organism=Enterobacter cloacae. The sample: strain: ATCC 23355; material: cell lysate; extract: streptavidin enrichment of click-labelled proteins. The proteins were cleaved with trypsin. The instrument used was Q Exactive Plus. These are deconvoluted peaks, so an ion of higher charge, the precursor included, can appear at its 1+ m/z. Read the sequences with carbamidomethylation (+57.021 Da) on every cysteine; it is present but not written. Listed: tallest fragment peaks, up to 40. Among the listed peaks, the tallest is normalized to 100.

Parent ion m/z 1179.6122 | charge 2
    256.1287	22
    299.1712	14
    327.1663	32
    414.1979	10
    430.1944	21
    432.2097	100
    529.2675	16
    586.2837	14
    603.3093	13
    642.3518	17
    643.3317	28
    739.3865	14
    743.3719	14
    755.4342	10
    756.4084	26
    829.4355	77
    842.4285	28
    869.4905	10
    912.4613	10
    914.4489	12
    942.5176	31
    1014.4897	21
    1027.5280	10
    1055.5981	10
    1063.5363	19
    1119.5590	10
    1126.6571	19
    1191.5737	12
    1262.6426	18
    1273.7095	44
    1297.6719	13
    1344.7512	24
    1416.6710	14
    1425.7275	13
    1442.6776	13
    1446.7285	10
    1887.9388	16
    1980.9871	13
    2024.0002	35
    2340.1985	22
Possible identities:
* QATGLDEDALAFALLPLAAACAR [fairly high, 90%]
Share of listed intensity explained: 30% | Backbone bonds with an ion: 8 of 22 | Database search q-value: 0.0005 | Protein match: Cytidine deaminase (cdd, A0A330GHS0) | Protein positions: 43-65 | Protein's organism: Enterobacter cloacae | Order not fixed by the main ion series: Q1-L5, E7-L10, P16-R23
Explained peaks: 829.44 [y8], 1273.71 [y12], 942.52 [y9], 1344.75 [y13], 1014.49 [b10], 1126.66 [y11], 1887.94 [y18], 586.28 [b6], 1055.60 [y10]